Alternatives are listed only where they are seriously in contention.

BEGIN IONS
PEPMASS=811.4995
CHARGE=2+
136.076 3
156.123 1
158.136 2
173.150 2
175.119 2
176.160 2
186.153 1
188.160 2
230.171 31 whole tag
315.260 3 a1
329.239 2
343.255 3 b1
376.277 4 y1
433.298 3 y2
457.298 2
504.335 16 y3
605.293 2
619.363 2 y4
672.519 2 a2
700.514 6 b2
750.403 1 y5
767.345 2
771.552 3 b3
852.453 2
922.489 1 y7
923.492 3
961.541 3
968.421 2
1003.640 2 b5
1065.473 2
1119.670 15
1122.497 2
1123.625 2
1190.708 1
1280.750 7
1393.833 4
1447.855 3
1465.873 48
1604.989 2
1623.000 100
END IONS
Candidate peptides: {"[TMT6plex]-LK[TMT6plex]ATMDAGK[TMT6plex]": "almost certain"}
Mods: a TMT 6/10/11-plex tag on the N-terminus, a TMT 6/10/11-plex tag on K2 and a TMT 6/10/11-plex tag on K9 | Elemental formula: C63[13C]12H131N14[15N]3O19S | Theoretical neutral mass: 1620.9841 Da | Precursor mass error: +0.2 ppm | Cleavages seen: 8 of 8 | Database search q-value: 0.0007

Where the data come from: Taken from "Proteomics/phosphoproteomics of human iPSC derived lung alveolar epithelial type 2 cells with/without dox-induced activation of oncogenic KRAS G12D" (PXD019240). The sample was prepared from Homo sapiens. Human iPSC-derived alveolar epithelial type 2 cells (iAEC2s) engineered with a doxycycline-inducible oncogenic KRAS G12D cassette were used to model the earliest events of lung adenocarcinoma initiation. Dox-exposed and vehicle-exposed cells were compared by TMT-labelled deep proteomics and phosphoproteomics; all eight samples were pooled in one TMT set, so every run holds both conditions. Sample conditions: strain: iPSC line with NKX2-1 GFP and SFTPC tdTomato reporters; material: iPSC-derived alveolar epithelial type 2 cells; genotype: doxycycline-inducible KRAS G12D in AAVS1; extract: whole proteome; tmt mix: doxycycline vs vehicle. Proteins were proteolysed with trypsin. The experiment used Q Exactive HF-X as its mass spectrometer. Peaks come from MaxQuant's processed lists, in which most multiply charged fragments are given as 1+.